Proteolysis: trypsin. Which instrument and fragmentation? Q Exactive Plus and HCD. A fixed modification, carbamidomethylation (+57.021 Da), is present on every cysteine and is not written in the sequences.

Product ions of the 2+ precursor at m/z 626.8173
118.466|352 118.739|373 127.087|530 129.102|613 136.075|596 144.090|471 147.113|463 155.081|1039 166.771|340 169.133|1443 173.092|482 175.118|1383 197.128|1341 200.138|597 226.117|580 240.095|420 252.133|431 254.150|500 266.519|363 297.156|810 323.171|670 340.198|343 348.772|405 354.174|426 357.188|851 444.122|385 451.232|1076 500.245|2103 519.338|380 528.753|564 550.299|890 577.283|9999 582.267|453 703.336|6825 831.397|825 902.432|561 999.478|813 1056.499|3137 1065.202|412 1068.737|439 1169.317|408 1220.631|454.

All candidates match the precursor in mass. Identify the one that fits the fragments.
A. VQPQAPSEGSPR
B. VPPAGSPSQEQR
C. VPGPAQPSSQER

Choice C (VPGPAQPSSQER).

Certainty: confident, 99%
Interpreted peaks: 175.118 [y1+] | 703.336 [y6+] | 831.397 [y7+] | 902.432 [y8+] | 999.478 [y9+] | 500.245 [y9++] | 1056.499 [y10+] | 528.753 [y10++] | 577.283 [y11++] | 197.128 [b2+] | 254.150 [b3+] | 550.299 [b6+] | 169.133 [a2+] | 127.087 [int PG-CO] | 155.081 [int PG] | 226.117 [int QP] | 252.133 [int PGP] | 297.156 [int PAQ] | 323.171 [int PGPA] | 354.174 [int GPAQ] | 451.232 [int PGPAQ]